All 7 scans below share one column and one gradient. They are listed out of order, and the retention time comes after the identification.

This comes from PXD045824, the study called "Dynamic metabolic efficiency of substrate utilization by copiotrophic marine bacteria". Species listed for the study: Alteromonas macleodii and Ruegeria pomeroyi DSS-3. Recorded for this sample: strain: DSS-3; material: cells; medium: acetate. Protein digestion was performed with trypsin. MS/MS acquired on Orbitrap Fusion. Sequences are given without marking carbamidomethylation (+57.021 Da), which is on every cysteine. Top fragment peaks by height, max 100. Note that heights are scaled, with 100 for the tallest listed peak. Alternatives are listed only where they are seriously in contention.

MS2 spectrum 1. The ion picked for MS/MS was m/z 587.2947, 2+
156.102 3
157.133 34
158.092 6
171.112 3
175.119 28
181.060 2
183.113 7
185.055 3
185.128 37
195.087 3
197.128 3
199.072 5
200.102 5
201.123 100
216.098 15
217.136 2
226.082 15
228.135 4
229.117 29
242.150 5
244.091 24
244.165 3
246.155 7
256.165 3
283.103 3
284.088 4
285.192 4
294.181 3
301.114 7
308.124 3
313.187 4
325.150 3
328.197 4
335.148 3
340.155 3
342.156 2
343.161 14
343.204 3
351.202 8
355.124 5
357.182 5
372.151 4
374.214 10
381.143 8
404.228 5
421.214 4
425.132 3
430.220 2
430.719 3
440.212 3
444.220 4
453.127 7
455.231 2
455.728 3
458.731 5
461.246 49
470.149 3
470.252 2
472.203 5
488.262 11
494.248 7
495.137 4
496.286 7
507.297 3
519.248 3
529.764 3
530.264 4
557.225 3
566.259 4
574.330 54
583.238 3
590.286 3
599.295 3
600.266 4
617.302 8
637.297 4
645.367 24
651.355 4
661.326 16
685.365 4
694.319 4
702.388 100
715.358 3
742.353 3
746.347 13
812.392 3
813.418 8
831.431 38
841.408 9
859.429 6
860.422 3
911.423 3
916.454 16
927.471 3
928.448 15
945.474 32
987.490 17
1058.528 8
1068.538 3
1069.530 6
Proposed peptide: DLNEGALSQAR (0.99)
Ions assigned:
158.09 → y1-NH3
175.12 → y1
200.10 → internal QA
201.12 → a2
216.10 → internal SQ
226.08 → internal NE-H2O
228.14 → internal LN
229.12 → b2
242.15 → internal GAL
244.09 → internal NE
246.16 → y2
283.10 → internal NEG-H2O
301.11 → internal NEG
325.15 → b3-H2O
343.16 → b3
372.15 → internal NEGA
374.21 → y3
444.22 → y4-NH3
461.25 → y4
472.20 → b4
574.33 → y5
583.24 → b6-NH3
600.27 → b6
645.37 → y6
685.37 → y7-NH3
702.39 → y7
813.42 → y8-H2O
831.43 → y8
927.47 → y9-H2O
945.47 → y9
Probable co-eluting peptide: LAAGLEEHGFK, charge 2, m/z 586.31; its peaks: b2 185.13, b3 256.17, y2 294.18, b4 313.19, y3 351.20, y4 488.26, y5 617.30, y6 746.35, y7 859.43, y8 916.45, y9 987.49, y10 1058.53
Elution time: 58.1 minutes

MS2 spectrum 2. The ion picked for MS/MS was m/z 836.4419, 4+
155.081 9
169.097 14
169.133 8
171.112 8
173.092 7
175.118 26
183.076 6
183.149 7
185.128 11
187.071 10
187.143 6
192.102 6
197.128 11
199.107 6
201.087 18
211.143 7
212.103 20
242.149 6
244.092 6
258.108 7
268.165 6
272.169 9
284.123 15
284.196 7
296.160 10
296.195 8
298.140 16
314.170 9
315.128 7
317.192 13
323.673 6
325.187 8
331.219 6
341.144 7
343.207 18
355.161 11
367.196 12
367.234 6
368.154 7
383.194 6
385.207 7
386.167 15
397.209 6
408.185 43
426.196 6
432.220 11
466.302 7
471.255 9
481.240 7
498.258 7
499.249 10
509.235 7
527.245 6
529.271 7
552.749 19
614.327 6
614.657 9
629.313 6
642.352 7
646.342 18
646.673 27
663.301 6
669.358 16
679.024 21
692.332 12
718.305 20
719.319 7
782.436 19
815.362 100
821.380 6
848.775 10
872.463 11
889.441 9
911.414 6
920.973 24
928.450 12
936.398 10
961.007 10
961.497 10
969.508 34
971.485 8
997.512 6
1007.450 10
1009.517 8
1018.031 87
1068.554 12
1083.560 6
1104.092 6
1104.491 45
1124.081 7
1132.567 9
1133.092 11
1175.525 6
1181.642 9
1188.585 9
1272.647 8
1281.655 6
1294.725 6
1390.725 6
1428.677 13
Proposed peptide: AGEGAIAVLPAEGATPPPIGTEVIQELDWERR (0.98)
Ions assigned:
175.12 → y1
242.15 → internal GAI
244.09 → internal GEG
258.11 → b3
268.17 → internal PIG
284.20 → internal IAV
296.16 → internal TPP
298.14 → internal PAE
315.13 → b4
323.67 → y4^2
331.22 → y2
355.16 → internal PAEG
367.20 → internal ATPP
368.15 → b5-H2O
386.17 → b5
426.20 → internal PAEGA
471.26 → a6
481.24 → b6-H2O
498.26 → internal PIGTE
499.25 → b6
527.25 → internal PAEGAT
614.33 → y15^3
614.66 → y15^3+i
629.31 → y4-NH3
646.34 → y4
646.67 → y16^3
669.36 → b8
679.02 → y17^3
782.44 → b9
872.46 → y14^2
920.97 → y15^2
961.01 → y16-NH3^2
969.51 → y16^2
1009.52 → y17-NH3^2
1018.03 → y17^2
1068.55 → y18^2
1104.09 → y19^2
1124.08 → y20-NH3^2
1132.57 → y20^2
1188.59 → y21-NH3^2
1272.65 → y23-NH3^2
Probable co-eluting peptide: YTPSTTFETFPFPEGLTPNIPADEYADAPR, charge 4, m/z 836.90; its peaks: y2 272.17, y3 343.21, y5 529.27, y6 692.33, y7 821.38, y8 936.40, y10 1104.49, b10 1175.53, y13 1428.68
Elution time: 130.0 minutes

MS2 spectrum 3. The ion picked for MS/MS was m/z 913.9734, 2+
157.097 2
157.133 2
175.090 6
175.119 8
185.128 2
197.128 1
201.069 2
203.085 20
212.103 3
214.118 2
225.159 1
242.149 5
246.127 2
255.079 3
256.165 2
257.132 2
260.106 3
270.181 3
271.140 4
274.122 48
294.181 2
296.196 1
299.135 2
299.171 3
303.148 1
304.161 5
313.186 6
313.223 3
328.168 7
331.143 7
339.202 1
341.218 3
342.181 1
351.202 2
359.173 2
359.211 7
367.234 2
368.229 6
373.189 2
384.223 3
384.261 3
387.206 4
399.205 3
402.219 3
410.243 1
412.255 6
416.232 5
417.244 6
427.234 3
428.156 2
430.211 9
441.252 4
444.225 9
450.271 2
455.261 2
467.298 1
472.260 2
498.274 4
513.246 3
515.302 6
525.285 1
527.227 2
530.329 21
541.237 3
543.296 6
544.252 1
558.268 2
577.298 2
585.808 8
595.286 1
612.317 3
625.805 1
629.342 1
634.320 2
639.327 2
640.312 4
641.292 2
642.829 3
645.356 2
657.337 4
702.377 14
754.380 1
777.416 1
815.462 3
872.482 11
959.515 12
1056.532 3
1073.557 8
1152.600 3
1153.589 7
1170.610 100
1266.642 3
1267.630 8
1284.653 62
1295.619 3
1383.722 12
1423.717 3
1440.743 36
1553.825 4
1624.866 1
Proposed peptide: MAALGVNPNSGLGDLLER (0.99)
Ions assigned:
157.10 → internal GV
157.13 → internal AL-CO
175.09 → a2
175.12 → y1
185.13 → internal AL
203.09 → b2
212.10 → internal NP
214.12 → internal VN
242.15 → internal ALG
246.13 → a3
256.17 → internal AAL
270.18 → internal LGV
271.14 → internal GVN
274.12 → b3
299.14 → internal PNS
304.16 → y2
313.19 → internal AALG
341.22 → internal ALGV
359.21 → a4
384.22 → internal LGVN
387.21 → b4
416.23 → a5
417.24 → y3
444.23 → b5
515.30 → a6
525.29 → b6-H2O
530.33 → y4
543.30 → b6
577.30 → y11-NH3^2
585.81 → y11^2
629.34 → a7
634.32 → y12-NH3^2
639.33 → b7-H2O
640.31 → b7-NH3
642.83 → y12^2
645.36 → y5
657.34 → b7
702.38 → y6
777.42 → y15^2
815.46 → y7
872.48 → y8
959.52 → y9
1056.53 → y10-NH3
1073.56 → y10
1152.60 → y11-H2O
1153.59 → y11-NH3
1170.61 → y11
1266.64 → y12-H2O
1267.63 → y12-NH3
1284.65 → y12
1383.72 → y13
1423.72 → y14-NH3
1440.74 → y14
1553.83 → y15
1624.87 → y16
Elution time: 112.2 minutes

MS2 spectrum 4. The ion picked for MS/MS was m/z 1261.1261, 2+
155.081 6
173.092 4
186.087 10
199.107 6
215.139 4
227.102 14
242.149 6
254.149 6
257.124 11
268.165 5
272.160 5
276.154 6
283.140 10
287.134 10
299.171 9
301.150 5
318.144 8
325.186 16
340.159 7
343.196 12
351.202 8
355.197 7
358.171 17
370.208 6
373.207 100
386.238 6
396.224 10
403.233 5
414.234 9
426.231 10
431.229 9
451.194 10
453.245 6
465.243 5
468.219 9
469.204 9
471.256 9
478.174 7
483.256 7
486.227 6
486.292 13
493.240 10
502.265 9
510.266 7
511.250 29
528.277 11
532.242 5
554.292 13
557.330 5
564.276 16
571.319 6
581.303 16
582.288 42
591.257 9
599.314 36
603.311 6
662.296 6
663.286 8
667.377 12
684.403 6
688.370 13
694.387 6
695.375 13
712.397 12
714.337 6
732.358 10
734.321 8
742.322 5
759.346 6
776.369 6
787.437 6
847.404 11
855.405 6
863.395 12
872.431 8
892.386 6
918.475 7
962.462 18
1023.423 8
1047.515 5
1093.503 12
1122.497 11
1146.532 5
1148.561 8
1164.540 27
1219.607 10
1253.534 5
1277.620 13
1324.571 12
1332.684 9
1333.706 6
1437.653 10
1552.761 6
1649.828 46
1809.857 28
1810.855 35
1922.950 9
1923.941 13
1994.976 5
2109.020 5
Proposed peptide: AGITANAICPGYIATEMVMAIPEK (0.99)
Ions assigned:
155.08 → internal PG
173.09 → internal TA
186.09 → internal AN
199.11 → internal PE-CO
215.14 → internal IT
227.10 → internal PE
242.15 → b3
254.15 → internal GIT-H2O
257.12 → internal ANA
272.16 → internal GIT
276.15 → y2
287.13 → internal TAN
299.17 → internal NAI
318.14 → internal PGY
325.19 → b4-H2O
343.20 → b4
355.20 → y3-H2O
358.17 → internal TANA
370.21 → internal ANAI
373.21 → y3
386.24 → a5
396.22 → b5-H2O
414.23 → b5
431.23 → internal PGYI
478.17 → internal CPGY
486.29 → y4
502.27 → internal PGYIA
510.27 → b6-H2O
511.25 → b6-NH3
528.28 → b6
557.33 → y5
571.32 → a7
581.30 → b7-H2O
582.29 → b7-NH3
599.31 → b7
603.31 → internal PGYIAT
684.40 → a8
688.37 → y6
694.39 → b8-H2O
695.38 → b8-NH3
712.40 → b8
787.44 → y7
855.41 → b9-NH3
872.43 → b9
918.48 → y8
1047.52 → y9
1148.56 → y10
1219.61 → y11
1332.68 → y12
1552.76 → y14
1649.83 → y15
1809.86 → y16
1810.86 → y16+i
1922.95 → y17
1923.94 → y17+i
Elution time: 134.6 minutes

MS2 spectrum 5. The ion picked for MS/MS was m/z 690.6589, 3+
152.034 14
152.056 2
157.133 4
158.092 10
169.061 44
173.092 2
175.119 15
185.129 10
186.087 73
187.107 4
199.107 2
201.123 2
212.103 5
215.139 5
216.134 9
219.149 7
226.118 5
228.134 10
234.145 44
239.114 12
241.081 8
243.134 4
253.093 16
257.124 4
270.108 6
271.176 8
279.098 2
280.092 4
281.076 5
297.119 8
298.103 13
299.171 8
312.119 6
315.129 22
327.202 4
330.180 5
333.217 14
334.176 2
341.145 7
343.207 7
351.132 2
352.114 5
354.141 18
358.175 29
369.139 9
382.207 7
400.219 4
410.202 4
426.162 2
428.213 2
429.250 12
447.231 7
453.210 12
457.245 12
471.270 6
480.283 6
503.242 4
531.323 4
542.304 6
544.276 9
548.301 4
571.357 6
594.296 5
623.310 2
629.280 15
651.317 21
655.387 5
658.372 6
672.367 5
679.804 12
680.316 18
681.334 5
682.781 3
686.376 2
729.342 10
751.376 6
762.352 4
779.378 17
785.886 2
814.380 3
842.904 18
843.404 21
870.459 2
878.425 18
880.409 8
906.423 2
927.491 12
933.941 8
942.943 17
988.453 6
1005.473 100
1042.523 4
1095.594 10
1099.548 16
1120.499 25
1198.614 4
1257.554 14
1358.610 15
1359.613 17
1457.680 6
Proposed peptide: GQEAGGIVTHDPEQGFNSAR (0.99)
Ions assigned:
158.09 → a2
169.06 → b2-NH3
175.12 → y1
186.09 → b2
201.12 → internal VT
228.13 → internal GGI
239.11 → internal TH
253.09 → internal HD
297.12 → b3-H2O
298.10 → b3-NH3
299.17 → internal AGGI
315.13 → b3
327.20 → internal GGIV
354.14 → internal THD
369.14 → b4-NH3
426.16 → b5-NH3
447.23 → y4
453.21 → internal VTHD
503.24 → y9^2
594.30 → y5
629.28 → y11^2
651.32 → y6
679.80 → y12^2
729.34 → y13^2
762.35 → y7-NH3
779.38 → y7
785.89 → y14^2
842.90 → y16^2
843.40 → y16^2+i
878.43 → y17^2
933.94 → y18-H2O^2
942.94 → y18^2
988.45 → y9-NH3
1005.47 → y9
1120.50 → y10
1257.55 → y11
1358.61 → y12
1359.61 → y12+i
1457.68 → y13
Elution time: 63.6 minutes

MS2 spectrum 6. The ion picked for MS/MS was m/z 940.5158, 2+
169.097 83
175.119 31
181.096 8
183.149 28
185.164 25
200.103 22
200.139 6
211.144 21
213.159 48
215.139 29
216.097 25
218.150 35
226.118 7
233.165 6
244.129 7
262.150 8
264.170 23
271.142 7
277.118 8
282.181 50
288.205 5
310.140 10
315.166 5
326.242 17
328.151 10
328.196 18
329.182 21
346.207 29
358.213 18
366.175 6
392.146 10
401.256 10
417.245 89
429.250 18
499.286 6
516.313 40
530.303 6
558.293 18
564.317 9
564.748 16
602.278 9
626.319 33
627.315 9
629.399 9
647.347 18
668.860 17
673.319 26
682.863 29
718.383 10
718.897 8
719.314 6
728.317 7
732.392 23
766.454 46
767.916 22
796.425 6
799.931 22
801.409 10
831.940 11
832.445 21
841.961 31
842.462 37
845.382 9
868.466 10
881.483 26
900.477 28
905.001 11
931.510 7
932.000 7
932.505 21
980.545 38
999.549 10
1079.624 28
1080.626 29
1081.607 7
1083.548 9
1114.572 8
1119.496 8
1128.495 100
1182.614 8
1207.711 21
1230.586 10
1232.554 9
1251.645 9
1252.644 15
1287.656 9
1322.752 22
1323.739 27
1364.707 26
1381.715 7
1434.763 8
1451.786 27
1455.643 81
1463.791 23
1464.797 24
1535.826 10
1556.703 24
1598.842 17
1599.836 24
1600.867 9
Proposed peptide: APIFEDKVVDHIVAQAK (0.99)
Ions assigned:
169.10 → b2
183.15 → internal PI-CO
200.10 → internal AQ
200.14 → y2-H2O
211.14 → internal PI
218.15 → y2
244.13 → internal DK
264.17 → b3-H2O
271.14 → internal AQA
277.12 → internal FE
282.18 → b3
328.20 → y3-H2O
329.18 → y3-NH3
346.21 → y3
358.21 → internal PIF
366.18 → internal DHI
392.15 → internal FED
401.26 → a4
417.25 → y4
429.25 → b4
499.29 → y5-NH3
516.31 → y5
558.29 → b5
602.28 → internal PIFED
626.32 → b11^2
629.40 → y6
673.32 → b6
682.86 → b12^2
732.39 → b13^2
766.45 → y7
767.92 → b14^2
799.93 → y14^2
801.41 → b7
831.94 → b15^2
832.45 → b15^2+i
881.48 → y8
900.48 → b8
905.00 → y16^2
931.51 → prec-H2O^2
932.00 → prec-NH3^2
980.55 → y9
999.55 → b9
1079.62 → y10
1080.63 → y10+i
1114.57 → b10
1207.71 → y11
1251.65 → b11
1322.75 → y12
1364.71 → b12
1434.76 → y13-NH3
1451.79 → y13
1463.79 → b13
1464.80 → b13+i
1598.84 → y14
1599.84 → y14+i
Probable co-eluting peptide: LVITPTEPGEGYSFESR, charge 2, m/z 941.46; its peaks: y1 175.12, b2 213.16, y2 262.15, b3 326.24, y7 845.38, y10 1128.50, y13 1455.64
Elution time: 92.2 minutes

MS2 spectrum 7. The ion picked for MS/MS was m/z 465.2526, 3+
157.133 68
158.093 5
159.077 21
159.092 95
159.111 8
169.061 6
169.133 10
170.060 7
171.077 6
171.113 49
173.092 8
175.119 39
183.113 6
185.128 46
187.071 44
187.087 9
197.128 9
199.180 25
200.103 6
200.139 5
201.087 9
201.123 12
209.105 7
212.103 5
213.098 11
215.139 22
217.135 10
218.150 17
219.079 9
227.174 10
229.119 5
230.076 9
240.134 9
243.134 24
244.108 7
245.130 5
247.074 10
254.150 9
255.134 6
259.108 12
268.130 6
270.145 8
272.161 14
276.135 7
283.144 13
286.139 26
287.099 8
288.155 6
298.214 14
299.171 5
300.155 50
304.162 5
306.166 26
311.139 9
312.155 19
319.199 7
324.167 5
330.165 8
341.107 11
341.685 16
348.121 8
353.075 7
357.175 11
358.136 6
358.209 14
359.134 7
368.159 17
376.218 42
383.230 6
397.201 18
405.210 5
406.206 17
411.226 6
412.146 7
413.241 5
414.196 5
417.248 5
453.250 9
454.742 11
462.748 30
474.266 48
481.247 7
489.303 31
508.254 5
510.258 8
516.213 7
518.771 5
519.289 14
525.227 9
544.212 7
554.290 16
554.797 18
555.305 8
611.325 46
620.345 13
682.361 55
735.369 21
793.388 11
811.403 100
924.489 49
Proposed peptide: GLDALIEAHGLER (0.99)
Ions assigned:
158.09 → y1-NH3
171.11 → b2
175.12 → y1
268.13 → b3-H2O
286.14 → b3
298.21 → internal ALI
300.16 → internal LDA
304.16 → y2
306.17 → y5^2
341.69 → y6^2
357.18 → b4
397.20 → y7-H2O^2
406.21 → y7^2
413.24 → internal LDAL
417.25 → y3
462.75 → y8^2
474.27 → y4
519.29 → y9^2
611.33 → y5
682.36 → y6
793.39 → y7-H2O
811.40 → y7
924.49 → y8
Probable co-eluting peptide: LESVTMDMLGTAK, charge 3, m/z 465.90; its peaks: y2 218.15, b2 243.13, y3 319.20, b3 330.17, y4 376.22, y5 489.30, y6 620.35, y7 735.37
Elution time: 91.9 minutes